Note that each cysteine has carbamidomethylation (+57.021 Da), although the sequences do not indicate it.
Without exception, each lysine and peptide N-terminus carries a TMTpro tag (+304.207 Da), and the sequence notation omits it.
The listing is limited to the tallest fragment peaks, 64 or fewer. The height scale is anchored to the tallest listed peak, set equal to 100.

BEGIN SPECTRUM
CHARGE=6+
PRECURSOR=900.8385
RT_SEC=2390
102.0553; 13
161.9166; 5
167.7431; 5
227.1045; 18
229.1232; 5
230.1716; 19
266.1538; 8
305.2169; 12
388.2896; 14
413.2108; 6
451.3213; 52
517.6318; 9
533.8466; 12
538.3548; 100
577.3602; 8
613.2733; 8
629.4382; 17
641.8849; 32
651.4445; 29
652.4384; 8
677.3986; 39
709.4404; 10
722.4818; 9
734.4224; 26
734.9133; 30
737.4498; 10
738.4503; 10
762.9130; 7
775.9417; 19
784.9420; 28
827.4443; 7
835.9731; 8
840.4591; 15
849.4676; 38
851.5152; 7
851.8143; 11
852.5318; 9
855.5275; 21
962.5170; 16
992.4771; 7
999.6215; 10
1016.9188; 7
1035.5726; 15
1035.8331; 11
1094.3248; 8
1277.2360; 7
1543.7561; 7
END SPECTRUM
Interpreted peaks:
| m/z | ion |
|---|---|
| 102.0553 | imm E |
| 227.1045 | int EP |
| 305.2169 | cleaved tag |
| 451.3213 | y1 |
| 533.8466 | b4^2+ |
| 538.3548 | y2 |
| 577.3602 | b5^2+ |
| 629.4382 | int PVK |
| 641.8849 | b6^2+ |
| 651.4445 | y3 |
| 677.3986 | b7^2+ |
| 722.4818 | y4 |
| 734.4224 | b8^2+ |
| 775.9417 | b9-H2O^2+ |
| 784.9420 | b9^2+ |
| 840.4591 | b10-H2O^2+ |
| 849.4676 | b10^2+ |
| 851.5152 | y5 |
| 855.5275 | int PEPVK |
| 962.5170 | b12^2+ |
Match: KTEVSEANTEPEPVKPEGLVVNGKEEEPSVEEALSK
P(correct): 0.90
Elemental formula: C206[13C]35H397N47[15N]10O79
Error: +3.6 ppm
Bonds covered: 13 of 35
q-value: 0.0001
Precursor neutral mass: 5398.987 Da
Order taken from the database: K1-V4, P11-E12, P13-E31

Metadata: The sample under study is from Mus musculus. The sample: material: medial prefrontal cortex. Peptides were generated by digestion with trypsin. Which instrument? Orbitrap Fusion Lumos.